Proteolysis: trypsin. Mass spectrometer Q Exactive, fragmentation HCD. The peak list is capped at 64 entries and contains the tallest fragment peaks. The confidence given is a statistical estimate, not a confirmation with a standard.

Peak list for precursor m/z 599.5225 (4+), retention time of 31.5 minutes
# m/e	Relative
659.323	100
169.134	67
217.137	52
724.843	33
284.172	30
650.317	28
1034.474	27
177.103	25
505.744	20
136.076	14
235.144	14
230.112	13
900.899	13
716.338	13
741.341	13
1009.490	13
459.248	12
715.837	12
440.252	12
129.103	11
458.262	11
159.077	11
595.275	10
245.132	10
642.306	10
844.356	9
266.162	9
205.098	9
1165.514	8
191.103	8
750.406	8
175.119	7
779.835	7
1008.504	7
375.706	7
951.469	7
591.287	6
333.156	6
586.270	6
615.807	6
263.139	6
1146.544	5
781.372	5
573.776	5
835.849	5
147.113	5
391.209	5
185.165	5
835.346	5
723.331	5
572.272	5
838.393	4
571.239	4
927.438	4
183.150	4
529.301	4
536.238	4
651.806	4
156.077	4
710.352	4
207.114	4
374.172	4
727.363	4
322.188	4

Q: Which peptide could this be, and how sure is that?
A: GFQYVLEC[Carbamidomethyl]DHHSGDYKHFR
Probability: 0.99

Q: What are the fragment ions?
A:
136.08 immonium Y
175.12 y1
177.10 a2
205.10 b2
322.19 y2
333.16 b3
375.71 y5 2+
459.25 y3
573.78 y9 2+
642.31 y10 2+
750.41 y5
779.84 y12 2+
835.35 y13-H2O 2+
835.85 y13-NH3 2+
844.36 y13 2+
900.90 y14 2+
1009.49 y8
1146.54 y9

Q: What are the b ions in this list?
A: b2 and b3.

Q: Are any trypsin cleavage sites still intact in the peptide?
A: Yes: after K16 (1 in all).

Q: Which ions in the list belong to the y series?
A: y1, y2, y3, y5, y8, y9, y10, y12, y13 and y14.

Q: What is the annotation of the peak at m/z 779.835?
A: The annotation at m/z 779.835 is y12 2+, which stands for the last 12 residues (CDHHSGDYKHFR), charge 2+.